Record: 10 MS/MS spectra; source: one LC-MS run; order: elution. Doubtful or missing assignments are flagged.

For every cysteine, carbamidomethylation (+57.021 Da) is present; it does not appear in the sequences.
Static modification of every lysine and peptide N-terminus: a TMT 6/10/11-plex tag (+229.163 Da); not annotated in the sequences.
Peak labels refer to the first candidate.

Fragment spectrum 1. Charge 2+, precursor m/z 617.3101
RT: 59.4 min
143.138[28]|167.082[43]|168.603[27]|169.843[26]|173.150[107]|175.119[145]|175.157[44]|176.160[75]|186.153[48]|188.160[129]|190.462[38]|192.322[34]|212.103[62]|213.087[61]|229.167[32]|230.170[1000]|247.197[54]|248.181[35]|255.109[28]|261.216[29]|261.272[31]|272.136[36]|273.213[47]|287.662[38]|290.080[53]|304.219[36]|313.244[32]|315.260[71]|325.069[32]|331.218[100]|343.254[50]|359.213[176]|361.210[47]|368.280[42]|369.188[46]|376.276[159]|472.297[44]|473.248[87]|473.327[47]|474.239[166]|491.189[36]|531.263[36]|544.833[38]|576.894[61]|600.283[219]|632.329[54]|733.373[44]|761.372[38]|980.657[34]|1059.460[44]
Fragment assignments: whole tag 230.170 | y1 175.119 | y4 473.248 | a1 315.260 | b3 632.329 | b1 343.254 | y3-NH3 369.188 | a4 733.373 | b2 472.297 | b4 761.372 | y2-NH3 272.136
Candidate peptides:
1. IECESPNR (tentative)

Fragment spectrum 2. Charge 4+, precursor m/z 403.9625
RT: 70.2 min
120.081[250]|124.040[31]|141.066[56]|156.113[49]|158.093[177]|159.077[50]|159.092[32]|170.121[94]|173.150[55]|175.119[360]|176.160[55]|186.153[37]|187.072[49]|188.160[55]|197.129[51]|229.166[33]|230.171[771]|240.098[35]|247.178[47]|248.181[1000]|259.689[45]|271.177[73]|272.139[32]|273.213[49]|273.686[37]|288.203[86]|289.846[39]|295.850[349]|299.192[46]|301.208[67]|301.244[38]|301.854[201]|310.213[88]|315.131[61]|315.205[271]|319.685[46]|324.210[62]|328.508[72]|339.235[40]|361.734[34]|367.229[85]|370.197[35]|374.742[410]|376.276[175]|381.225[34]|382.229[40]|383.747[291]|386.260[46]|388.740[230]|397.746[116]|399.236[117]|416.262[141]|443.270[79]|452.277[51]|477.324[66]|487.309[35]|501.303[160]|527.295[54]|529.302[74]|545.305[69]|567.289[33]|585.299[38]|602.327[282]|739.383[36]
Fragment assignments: none
Candidate peptides: unknown

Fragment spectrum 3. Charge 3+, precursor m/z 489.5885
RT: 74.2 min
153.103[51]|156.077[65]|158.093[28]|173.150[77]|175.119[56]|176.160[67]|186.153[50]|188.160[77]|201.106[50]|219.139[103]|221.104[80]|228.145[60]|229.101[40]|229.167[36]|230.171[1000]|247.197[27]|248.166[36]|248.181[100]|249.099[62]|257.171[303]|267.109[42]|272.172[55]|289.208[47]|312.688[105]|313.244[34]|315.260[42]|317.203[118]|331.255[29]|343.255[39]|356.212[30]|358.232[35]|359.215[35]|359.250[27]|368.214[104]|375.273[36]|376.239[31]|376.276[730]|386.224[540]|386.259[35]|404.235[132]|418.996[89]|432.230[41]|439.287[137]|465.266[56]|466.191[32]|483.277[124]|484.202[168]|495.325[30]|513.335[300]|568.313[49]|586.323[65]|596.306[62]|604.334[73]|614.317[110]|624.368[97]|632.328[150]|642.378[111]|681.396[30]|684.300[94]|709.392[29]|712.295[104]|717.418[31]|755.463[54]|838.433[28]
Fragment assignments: whole tag 230.171 | y4 604.334 | y4-H2O 586.323 | y1 175.119 | y5^2+ 359.215 | b2 358.232 | y5 717.418 | y1-NH3 158.093
Candidate peptides:
1. AGPS(ph)QLCIRR (speculative)

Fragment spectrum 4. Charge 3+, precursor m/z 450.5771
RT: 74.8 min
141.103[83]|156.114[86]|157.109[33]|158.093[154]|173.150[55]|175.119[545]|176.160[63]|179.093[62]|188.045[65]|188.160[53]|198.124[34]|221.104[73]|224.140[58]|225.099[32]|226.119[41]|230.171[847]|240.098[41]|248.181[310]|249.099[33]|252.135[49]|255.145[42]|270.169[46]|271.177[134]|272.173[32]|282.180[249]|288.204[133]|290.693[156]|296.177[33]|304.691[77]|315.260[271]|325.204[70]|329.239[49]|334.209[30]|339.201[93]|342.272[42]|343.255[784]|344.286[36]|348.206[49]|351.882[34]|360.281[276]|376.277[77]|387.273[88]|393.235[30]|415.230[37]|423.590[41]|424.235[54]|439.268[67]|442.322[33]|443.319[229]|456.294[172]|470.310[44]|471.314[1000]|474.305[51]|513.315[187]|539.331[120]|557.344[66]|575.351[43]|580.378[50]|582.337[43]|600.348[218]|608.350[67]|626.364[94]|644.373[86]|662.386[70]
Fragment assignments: b2 471.314 | whole tag 230.171 | b1 343.255 | y1 175.119 | a1 315.260 | a2 443.319 | y4-H2O 456.294 | y1-NH3 158.093 | y2-NH3 271.177 | y2 288.204 | b4-H3PO4^2+ 339.201 | y3 387.273 | y6-H3PO4 644.373 | b3^2+ 304.691 | y5-H2O 557.344 | y4 474.305 | a3 580.378 | y5 575.351 | b3-NH3^2+ 296.177 | y1-H2O 157.109
Candidate peptides:
1. LQHS(ph)TSVLR (good)
2. LQHST(ph)SVLR (speculative)
The doubt is over which residue is modified.
Bonds covered: 8 of 8 | Order not fixed by the main ion series: none

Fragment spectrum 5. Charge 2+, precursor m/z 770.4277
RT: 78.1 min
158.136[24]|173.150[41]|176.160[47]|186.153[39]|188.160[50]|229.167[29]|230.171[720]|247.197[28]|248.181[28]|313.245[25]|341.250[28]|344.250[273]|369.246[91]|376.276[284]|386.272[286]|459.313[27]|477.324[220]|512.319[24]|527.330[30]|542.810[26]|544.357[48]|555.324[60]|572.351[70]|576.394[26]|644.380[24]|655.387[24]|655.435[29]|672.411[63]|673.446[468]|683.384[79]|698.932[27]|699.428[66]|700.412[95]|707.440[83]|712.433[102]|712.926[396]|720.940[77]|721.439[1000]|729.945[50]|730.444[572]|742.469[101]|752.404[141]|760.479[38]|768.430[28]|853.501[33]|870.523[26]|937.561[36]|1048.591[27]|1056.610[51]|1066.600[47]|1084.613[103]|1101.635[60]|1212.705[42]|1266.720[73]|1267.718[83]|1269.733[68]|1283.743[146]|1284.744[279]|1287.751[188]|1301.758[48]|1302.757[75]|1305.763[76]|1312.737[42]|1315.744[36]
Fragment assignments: prec-H3PO4^2+ 721.439 | whole tag 230.171 | y4 673.446 | b1 386.272 | y1 376.276 | y2 477.324 | y5-H3PO4 742.469 | b3 700.412 | b3-NH3 683.384 | b2 572.351 | a3 672.411 | b2-NH3 555.324 | y7-H3PO4 1056.610 | a2 544.357 | b7-H3PO4 1066.600 | y4-H2O 655.435 | y2-H2O 459.313 | y6-H3PO4 870.523 | y3 576.394
Candidate peptides:
1. RWQS(ph)PVTK (firm)
Bonds covered: 7 of 7 | Order not fixed by the main ion series: none

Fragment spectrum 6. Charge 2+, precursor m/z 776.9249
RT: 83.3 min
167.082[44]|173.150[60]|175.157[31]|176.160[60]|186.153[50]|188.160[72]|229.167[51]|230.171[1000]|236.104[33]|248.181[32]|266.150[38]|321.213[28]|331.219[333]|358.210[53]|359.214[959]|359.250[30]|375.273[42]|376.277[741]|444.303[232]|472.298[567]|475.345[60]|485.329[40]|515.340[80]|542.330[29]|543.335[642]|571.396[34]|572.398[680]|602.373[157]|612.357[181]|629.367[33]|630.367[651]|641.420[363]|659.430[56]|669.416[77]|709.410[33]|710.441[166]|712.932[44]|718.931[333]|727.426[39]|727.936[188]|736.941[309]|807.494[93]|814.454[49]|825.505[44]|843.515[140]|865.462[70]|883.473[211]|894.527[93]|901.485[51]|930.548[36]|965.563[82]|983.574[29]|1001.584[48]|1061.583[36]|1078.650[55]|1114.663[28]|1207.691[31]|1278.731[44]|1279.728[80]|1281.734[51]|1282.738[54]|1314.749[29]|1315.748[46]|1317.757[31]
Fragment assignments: whole tag 230.171 | b1 359.214 | y1 376.277 | y3 572.398 | b4 630.367 | b3 543.335 | b2 472.298 | y4-H3PO4 641.420 | a1 331.219 | a2 444.303 | b7-H3PO4 883.473 | prec-H3PO4^2+ 727.936 | b4-H2O 612.357 | a4 602.373 | a3 515.340 | y2 475.345 | b6 814.454 | y6-H3PO4 825.505 | b5 727.426 | b5-H2O 709.410 | y1-NH3 359.250 | y8-H3PO4 983.574
Candidate peptides:
1. EIASPSS(ph)PVK (firm)
Bonds covered: 9 of 9 | Order not fixed by the main ion series: none

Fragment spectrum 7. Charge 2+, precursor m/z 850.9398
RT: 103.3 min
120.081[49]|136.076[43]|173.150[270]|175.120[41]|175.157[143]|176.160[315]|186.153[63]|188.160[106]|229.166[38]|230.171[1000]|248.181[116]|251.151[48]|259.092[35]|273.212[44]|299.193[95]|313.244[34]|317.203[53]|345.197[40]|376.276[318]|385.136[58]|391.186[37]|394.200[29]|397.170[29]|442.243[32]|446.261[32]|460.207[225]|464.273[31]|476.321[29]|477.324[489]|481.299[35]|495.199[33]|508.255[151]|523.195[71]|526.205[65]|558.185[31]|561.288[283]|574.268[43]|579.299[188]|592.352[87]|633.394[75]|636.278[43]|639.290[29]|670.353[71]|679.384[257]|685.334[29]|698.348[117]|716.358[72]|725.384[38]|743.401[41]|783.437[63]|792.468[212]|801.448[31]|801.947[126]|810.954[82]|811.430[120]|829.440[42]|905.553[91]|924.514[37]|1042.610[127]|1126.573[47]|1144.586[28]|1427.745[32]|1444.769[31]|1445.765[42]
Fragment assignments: whole tag 230.171 | y2 477.324 | y1 376.276 | b3-H3PO4 561.288 | y4 679.384 | y5 792.468 | y7 1042.610 | prec-H3PO4^2+ 801.947 | b5-H3PO4 811.430 | b4-H3PO4 698.348 | y6 905.553 | y3 592.352 | F immonium 120.081 | b8-H3PO4 1126.573 | b6-H3PO4 924.514 | b2-H3PO4 446.261 | b1 397.170
Candidate peptides:
1. S(ph)FDHLISDTK (firm)
Bonds covered: 8 of 9 | Order not fixed by the main ion series: F2-D3

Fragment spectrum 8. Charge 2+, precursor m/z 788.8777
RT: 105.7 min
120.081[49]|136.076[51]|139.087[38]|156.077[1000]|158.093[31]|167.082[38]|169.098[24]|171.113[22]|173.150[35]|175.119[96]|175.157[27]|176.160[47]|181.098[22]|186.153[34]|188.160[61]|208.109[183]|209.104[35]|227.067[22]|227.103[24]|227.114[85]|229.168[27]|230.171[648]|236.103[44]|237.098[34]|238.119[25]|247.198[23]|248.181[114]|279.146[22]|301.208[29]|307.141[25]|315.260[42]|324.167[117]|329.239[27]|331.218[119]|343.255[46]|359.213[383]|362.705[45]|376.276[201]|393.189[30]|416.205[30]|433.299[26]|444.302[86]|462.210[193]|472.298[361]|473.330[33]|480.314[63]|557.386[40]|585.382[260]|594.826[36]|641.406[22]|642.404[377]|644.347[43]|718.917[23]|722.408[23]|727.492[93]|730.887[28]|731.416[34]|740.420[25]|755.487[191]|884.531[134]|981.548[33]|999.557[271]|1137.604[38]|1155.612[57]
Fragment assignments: y1 156.077 | whole tag 230.171 | b1 359.213 | b4 642.404 | b2 472.298 | b7 999.557 | b3 585.382 | b5 755.487 | b6 884.531 | a1 331.218 | y3 324.167 | a5 727.492 | a2 444.302 | y2 227.114 | b9-H3PO4 1155.612 | a3 557.386 | y2-H2O 209.104 | b7-H2O 981.548 | y4-H3PO4 393.189 | int PA 169.098 | int LG 171.113
Candidate peptides:
1. ELLGLEDSS(ph)PAH (fair)
2. ELLGLEDS(ph)SPAH (speculative)
The doubt is over which residue is modified.

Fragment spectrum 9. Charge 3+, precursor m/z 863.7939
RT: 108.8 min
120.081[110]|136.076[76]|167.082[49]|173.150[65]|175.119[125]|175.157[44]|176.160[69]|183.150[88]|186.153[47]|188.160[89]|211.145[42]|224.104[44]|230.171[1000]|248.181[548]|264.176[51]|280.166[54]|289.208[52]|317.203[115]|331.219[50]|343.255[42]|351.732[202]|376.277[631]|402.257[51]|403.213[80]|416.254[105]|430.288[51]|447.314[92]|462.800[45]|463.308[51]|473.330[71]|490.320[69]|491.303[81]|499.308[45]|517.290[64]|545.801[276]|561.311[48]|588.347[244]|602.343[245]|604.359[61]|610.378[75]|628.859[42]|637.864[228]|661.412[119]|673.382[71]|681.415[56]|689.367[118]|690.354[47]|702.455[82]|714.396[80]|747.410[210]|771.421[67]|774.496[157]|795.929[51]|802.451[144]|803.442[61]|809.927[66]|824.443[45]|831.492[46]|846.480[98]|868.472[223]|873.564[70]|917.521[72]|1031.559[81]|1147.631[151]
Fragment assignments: none
Candidate peptides: unidentified

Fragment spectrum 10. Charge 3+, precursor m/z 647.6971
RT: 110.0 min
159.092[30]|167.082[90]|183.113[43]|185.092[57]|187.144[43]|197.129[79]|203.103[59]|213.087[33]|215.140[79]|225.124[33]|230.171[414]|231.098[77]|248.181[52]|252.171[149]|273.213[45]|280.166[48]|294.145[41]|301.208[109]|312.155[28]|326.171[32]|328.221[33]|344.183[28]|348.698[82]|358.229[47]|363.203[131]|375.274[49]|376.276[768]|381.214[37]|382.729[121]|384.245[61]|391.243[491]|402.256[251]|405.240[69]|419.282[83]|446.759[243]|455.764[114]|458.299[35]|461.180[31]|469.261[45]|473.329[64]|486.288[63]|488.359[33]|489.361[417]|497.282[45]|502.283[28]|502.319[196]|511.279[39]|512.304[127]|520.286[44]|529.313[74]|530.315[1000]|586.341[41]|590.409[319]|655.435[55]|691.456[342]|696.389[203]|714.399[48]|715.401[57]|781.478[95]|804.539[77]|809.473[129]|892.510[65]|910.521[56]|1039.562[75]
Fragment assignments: b3 530.315 | y1 376.276 | y2 489.361 | whole tag 230.171 | y4 691.456 | y3 590.409 | b2 402.256 | b5-H3PO4 696.389 | a3 502.319 | b6-H3PO4 809.473 | b3-H2O 512.304 | b1 301.208 | int LT-H2O 197.129 | int LT 215.140 | y5 804.539 | int TE 231.098 | b8-H3PO4 1039.562 | b2-H2O 384.245 | int TT 203.103 | int TT-H2O 185.092 | b7-H3PO4 910.521 | a1 273.213 | int LT-CO 187.144 | int TE-H2O 213.087 | int LTE-H2O 326.171 | int LTE 344.183
Candidate peptides:
1. ATQPS(ph)LTELTTLK (good)
2. ATQPSLT(ph)ELTTLK (speculative)
The doubt is over which residue is modified.
Bonds covered: 8 of 12 | Order not fixed by the main ion series: P4-E8

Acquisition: Sample source (organism): Mus musculus. Neurons lysed in SDS buffer with phosphatase inhibitors, lyophilized, trypsin digested, TMT10plex labelled, pooled, phosphopeptide enriched, fractionated by hydrophilic ion chromatography, analysed by nano LC-MS/MS on a Q Exactive. Experimental condition: material: cultured cortical neurons; time: 14-15 days in vitro; medium: Basal Medium Eagle with B-27, FBS, glucose, L-glutamine; extract: phosphopeptide enrichment; mixed conditions: control vector (channels 126-128C) and Slk knockdown shRNA (channels 129N-131). Protease: trypsin. Acquisition: HCD on Q Exactive.